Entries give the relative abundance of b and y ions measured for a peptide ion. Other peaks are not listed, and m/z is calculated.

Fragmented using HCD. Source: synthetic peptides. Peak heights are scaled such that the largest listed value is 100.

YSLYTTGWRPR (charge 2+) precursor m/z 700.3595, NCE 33
272.172 ... 100 (y2)
251.103 ... 93 (b2)
618.828 ... 91 (y10^2)
575.312 ... 90 (y9^2)
873.469 ... 81 (y7)
518.770 ... 56 (y8^2)
1036.532 ... 55 (y8)
772.421 ... 49 (y6)
364.187 ... 47 (b3)
671.374 ... 44 (y5)
1128.547 ... 35 (b9)
437.238 ... 23 (y7^2)
386.714 ... 19 (y6^2)
614.352 ... 15 (y4)
336.190 ... 15 (y5^2)
1149.616 ... 14 (y9)
1225.600 ... 10 (b10)
1236.648 ... 9 (y10)
527.250 ... 8 (b4)
428.273 ... 8 (y3)
628.298 ... 6 (b5)

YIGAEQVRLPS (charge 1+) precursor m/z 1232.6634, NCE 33
917.484 ... 100 (b8)
699.415 ... 45 (y6)
1030.568 ... 31 (b9)
662.314 ... 28 (b6)
761.383 ... 17 (b7)
472.288 ... 17 (y4)
534.256 ... 15 (b5)
334.176 ... 13 (b3)
571.356 ... 13 (y5)
405.213 ... 12 (b4)
277.155 ... 10 (b2)
1127.621 ... 9 (b10)
203.103 ... 9 (y2)
956.516 ... 8 (y9)
899.495 ... 6 (y8)
316.187 ... 6 (y3)
1069.600 ... 5 (y10)
828.457 ... 3 (y7)

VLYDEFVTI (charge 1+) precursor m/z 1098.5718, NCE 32
767.361 ... 100 (b6)
213.160 ... 79 (b2)
620.293 ... 74 (b5)
233.150 ... 38 (y2)
866.429 ... 22 (b7)
967.477 ... 7 (b8)
376.223 ... 6 (b3)
479.286 ... 5 (y4)

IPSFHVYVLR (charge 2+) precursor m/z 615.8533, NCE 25
559.311 ... 100 (y9^2)
510.785 ... 10 (y8^2)
1020.562 ... 10 (y8)
786.462 ... 9 (y6)
649.403 ... 7 (y5)
550.335 ... 6 (y4)
211.144 ... 4 (b2)
467.269 ... 4 (y7^2)
393.735 ... 4 (y6^2)
1117.615 ... 3 (y9)
933.531 ... 3 (y7)
175.119 ... 2 (y1)
582.303 ... 2 (b5)
681.372 ... 2 (b6)
298.176 ... 2 (b3)
445.245 ... 2 (b4)
387.271 ... 1 (y3)
288.203 ... 1 (y2)
943.504 ... 1 (b8)
1056.588 ... 1 (b9)
844.435 ... 1 (b7)
472.255 ... 1 (b8^2)

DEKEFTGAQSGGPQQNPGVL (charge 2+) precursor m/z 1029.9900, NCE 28
385.245 ... 100 (y4)
499.287 ... 12 (y5)
964.443 ... 11 (b19^2)
1006.448 ... 11 (b9)
649.283 ... 10 (b5)
502.214 ... 9 (b4)
878.389 ... 9 (b8)
837.871 ... 9 (b16^2)
750.330 ... 8 (b6)
914.908 ... 7 (b18^2)
1093.480 ... 7 (b10)
852.457 ... 7 (y8)
231.170 ... 6 (y2)
966.500 ... 5 (y10)
1053.532 ... 5 (y11)
1207.523 ... 4 (b12)
909.479 ... 4 (y9)
807.352 ... 4 (b7)
780.850 ... 3 (b15^2)
627.346 ... 3 (y6)
1150.501 ... 3 (b11)
373.172 ... 2 (b3)
1181.591 ... 2 (y12)
1674.735 ... 2 (b16)
288.192 ... 2 (y3)
1432.634 ... 2 (b14)
886.398 ... 2 (b17^2)
1560.693 ... 2 (b15)
1309.650 ... 2 (y14)
245.077 ... 1 (b2)

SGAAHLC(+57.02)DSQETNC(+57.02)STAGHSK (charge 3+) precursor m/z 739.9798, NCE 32
687.342 ... 100 (y7)
847.373 ... 100 (y8)
961.416 ... 89 (y9)
1062.463 ... 79 (y10)
812.336 ... 75 (b8)
1156.469 ... 62 (b11)
1027.426 ... 60 (b10)
600.310 ... 56 (y6)
899.368 ... 53 (b9)
424.190 ... 52 (y8^2)
424.194 ... 52 (b5)
499.262 ... 49 (y5)
537.278 ... 48 (b6)
578.738 ... 42 (b11^2)
428.225 ... 40 (y4)
234.145 ... 38 (y2)
216.098 ... 36 (b3)
1191.506 ... 33 (y11)
450.187 ... 32 (b9^2)
514.217 ... 31 (b10^2)
697.309 ... 30 (b7)
406.671 ... 27 (b8^2)
531.735 ... 23 (y10^2)
766.299 ... 23 (b14^2)
629.262 ... 22 (b12^2)
371.204 ... 19 (y3)
966.402 ... 18 (y17^2)
481.211 ... 15 (y9^2)
686.283 ... 14 (b13^2)
145.061 ... 14 (b2)
1257.516 ... 11 (b12)
1371.559 ... 7 (b13)
897.873 ... 6 (y16^2)
147.113 ... 6 (y1)

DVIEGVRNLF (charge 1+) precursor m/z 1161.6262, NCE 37
705.404 ... 100 (y6)
1046.599 ... 91 (y9)
215.103 ... 75 (b2)
328.187 ... 46 (b3)
769.420 ... 44 (b7)
514.251 ... 42 (b5)
883.463 ... 22 (b8)
549.314 ... 19 (y4)
457.229 ... 18 (b4)
613.319 ... 10 (b6)
834.447 ... 10 (y7)
947.531 ... 9 (y8)
996.547 ... 8 (b9)
648.383 ... 6 (y5)
279.170 ... 4 (y2)
166.086 ... 2 (y1)

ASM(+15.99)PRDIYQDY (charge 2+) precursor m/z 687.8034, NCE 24
597.266 ... 100 (b10^2)
297.108 ... 82 (y2)
1078.499 ... 56 (b9)
950.440 ... 54 (b8)
539.753 ... 39 (b9^2)
787.377 ... 38 (b7)
1069.495 ... 27 (y8)
425.167 ... 27 (y3)
182.081 ... 26 (y1)
588.230 ... 18 (y4)
1193.526 ... 15 (b10)
306.112 ... 12 (b3)
475.724 ... 10 (b8^2)
608.769 ... 7 (y9^2)
674.293 ... 5 (b6)
159.076 ... 3 (b2)
559.266 ... 3 (b5)
652.285 ... 3 (y10^2)
1216.530 ... 2 (y9)
394.192 ... 2 (b7^2)
701.314 ... 1 (y5)
535.251 ... 1 (y8^2)
816.341 ... 1 (y6)
972.442 ... 1 (y7)

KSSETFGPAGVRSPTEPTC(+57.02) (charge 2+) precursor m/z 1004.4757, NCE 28
377.149 ... 100 (y3)
1328.626 ... 71 (y13)
816.405 ... 53 (b16^2)
1271.605 ... 50 (y12)
1631.802 ... 43 (b16)
915.455 ... 36 (b18^2)
1475.695 ... 29 (y14)
680.325 ... 25 (b6)
1103.515 ... 21 (y10)
737.346 ... 20 (b7)
947.425 ... 20 (y8)
179.048 ... 19 (y1)
1576.742 ... 18 (y15)
280.096 ... 18 (y2)
432.209 ... 12 (b4)
704.292 ... 12 (y6)
533.257 ... 12 (b5)
1061.526 ... 11 (b11)
905.436 ... 10 (b9)
864.931 ... 9 (b17^2)
940.428 ... 8 (y18^2)
1046.494 ... 7 (y9)
1879.849 ... 7 (y18)
791.324 ... 7 (y7)
1304.659 ... 7 (b13)
1217.627 ... 7 (b12)
506.192 ... 5 (y4)
1792.817 ... 5 (y17)
1502.760 ... 5 (b15)
751.884 ... 5 (b15^2)
216.134 ... 5 (b2)
738.351 ... 4 (y14^2)
1705.785 ... 4 (y16)
1174.552 ... 3 (y11)
962.458 ... 2 (b10)
303.166 ... 2 (b3)
834.399 ... 2 (b8)
636.306 ... 2 (y12^2)

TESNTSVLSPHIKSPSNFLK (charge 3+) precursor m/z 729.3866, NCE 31
978.531 ... 100 (y18^2)
231.098 ... 87 (b2)
827.470 ... 61 (y15^2)
734.420 ... 49 (y13^2)
634.362 ... 42 (y11^2)
877.994 ... 36 (y16^2)
783.954 ... 33 (y14^2)
677.878 ... 28 (y12^2)
920.520 ... 24 (y8)
1267.716 ... 22 (y11)
792.425 ... 22 (y7)
935.015 ... 20 (y17^2)
147.113 ... 16 (y1)
705.393 ... 15 (y6)
585.835 ... 15 (y10^2)
318.130 ... 15 (b3)
1354.748 ... 11 (y12)
260.197 ... 9 (y2)
1033.604 ... 8 (y9)
1170.663 ... 6 (y10)
407.265 ... 6 (y3)
432.173 ... 6 (b4)
533.220 ... 6 (b5)
521.308 ... 5 (y4)
1043.052 ... 5 (y19^2)

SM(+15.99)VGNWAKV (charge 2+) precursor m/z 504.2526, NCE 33
235.075 ... 100 (b2)
773.430 ... 81 (y7)
674.362 ... 65 (y6)
246.181 ... 49 (y2)
317.218 ... 22 (y3)
503.298 ... 12 (y4)
334.143 ... 10 (b3)
617.341 ... 7 (y5)
118.086 ... 6 (y1)
691.287 ... 4 (b6)
460.737 ... 3 (y8^2)
505.208 ... 3 (b5)
762.324 ... 3 (b7)
387.219 ... 2 (y7^2)
391.165 ... 2 (b4)
920.466 ... 1 (y8)

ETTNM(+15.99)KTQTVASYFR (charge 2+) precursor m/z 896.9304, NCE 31
1072.542 ... 100 (y9)
643.320 ... 50 (y5)
971.495 ... 46 (y8)
843.436 ... 40 (y7)
1200.637 ... 38 (y10)
175.119 ... 21 (y1)
572.283 ... 20 (y4)
781.885 ... 18 (y13^2)
832.409 ... 16 (y14^2)
322.187 ... 14 (y2)
742.388 ... 14 (y6)
674.340 ... 14 (y11^2)
731.361 ... 8 (y12^2)
485.251 ... 6 (y3)
600.822 ... 5 (y10^2)
721.319 ... 4 (b6)
593.224 ... 4 (b5)

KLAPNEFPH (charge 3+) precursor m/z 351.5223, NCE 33
156.077 ... 100 (y1)
253.130 ... 62 (y2)
313.223 ... 33 (b3)
410.276 ... 6 (b4)
242.186 ... 5 (b2)
524.319 ... 4 (b5)
400.198 ... 3 (y3)
529.241 ... 1 (y4)
127.068 ... 1 (y2^2)
653.362 ... 1 (b6)
200.603 ... 1 (y3^2)
370.672 ... 1 (y6^2)
643.283 ... 1 (y5)